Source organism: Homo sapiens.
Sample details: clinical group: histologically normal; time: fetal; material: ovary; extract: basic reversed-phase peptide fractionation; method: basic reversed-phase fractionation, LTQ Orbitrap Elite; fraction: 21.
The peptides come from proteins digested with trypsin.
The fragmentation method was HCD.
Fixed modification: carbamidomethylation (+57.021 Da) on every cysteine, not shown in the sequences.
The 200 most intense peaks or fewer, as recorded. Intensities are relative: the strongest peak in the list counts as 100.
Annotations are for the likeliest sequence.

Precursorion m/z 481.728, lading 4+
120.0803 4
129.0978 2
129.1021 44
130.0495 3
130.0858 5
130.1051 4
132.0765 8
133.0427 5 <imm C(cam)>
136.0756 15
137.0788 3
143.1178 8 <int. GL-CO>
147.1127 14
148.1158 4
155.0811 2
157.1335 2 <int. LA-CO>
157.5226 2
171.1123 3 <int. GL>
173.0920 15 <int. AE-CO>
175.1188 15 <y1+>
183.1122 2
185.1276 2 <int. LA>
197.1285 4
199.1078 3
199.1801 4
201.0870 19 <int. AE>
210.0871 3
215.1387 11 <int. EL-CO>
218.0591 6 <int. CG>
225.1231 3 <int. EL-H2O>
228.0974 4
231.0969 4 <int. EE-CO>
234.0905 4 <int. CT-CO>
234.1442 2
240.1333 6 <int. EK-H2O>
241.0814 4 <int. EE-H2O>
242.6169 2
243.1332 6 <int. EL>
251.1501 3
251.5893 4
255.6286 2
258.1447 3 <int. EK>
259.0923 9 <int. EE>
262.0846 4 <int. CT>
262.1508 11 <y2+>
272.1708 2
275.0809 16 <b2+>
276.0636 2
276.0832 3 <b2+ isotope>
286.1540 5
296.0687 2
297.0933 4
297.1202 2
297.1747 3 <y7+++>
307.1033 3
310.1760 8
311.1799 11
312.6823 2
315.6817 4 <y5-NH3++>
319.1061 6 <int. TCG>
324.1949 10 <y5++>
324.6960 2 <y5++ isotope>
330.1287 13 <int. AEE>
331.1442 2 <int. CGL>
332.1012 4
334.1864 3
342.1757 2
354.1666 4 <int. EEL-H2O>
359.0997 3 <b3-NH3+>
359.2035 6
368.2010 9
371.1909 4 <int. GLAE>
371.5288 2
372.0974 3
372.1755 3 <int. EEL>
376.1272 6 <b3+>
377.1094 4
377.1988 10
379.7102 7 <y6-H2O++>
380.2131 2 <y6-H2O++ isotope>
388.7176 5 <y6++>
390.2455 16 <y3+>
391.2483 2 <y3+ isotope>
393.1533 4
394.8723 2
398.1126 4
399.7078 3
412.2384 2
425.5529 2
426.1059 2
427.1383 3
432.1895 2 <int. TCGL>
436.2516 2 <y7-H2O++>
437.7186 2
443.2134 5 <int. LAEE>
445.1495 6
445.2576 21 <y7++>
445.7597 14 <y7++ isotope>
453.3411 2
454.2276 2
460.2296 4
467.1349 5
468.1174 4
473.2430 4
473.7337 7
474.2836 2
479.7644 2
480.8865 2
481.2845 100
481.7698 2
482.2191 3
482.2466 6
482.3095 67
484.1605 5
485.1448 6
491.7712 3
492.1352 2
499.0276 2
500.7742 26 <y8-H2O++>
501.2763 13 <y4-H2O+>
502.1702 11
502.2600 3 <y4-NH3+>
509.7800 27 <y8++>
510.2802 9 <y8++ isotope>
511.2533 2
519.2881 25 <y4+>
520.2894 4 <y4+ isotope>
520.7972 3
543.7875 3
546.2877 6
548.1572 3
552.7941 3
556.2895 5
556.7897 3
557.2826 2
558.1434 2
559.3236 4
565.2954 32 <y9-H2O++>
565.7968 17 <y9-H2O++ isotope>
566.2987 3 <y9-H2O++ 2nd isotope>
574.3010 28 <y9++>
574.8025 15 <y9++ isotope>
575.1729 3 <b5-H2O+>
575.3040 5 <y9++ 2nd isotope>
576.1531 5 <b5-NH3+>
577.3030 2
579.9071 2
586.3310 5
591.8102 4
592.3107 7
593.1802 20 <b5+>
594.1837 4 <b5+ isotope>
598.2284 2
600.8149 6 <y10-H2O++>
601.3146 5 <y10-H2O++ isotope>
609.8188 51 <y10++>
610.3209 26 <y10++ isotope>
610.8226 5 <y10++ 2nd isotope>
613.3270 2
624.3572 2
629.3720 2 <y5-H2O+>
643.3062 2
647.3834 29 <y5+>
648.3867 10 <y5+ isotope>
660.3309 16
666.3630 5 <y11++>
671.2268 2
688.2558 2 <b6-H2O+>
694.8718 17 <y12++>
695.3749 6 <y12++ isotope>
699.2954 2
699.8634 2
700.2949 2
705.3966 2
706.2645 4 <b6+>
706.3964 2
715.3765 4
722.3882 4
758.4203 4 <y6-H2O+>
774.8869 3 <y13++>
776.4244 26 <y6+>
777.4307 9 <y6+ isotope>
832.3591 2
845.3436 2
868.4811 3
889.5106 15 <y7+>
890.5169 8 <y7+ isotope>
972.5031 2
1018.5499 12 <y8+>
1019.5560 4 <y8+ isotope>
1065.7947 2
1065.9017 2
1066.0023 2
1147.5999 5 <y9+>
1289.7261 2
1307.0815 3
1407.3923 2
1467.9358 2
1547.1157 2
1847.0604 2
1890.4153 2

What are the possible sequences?
NCTCGLAEELEKEKSR - 0.99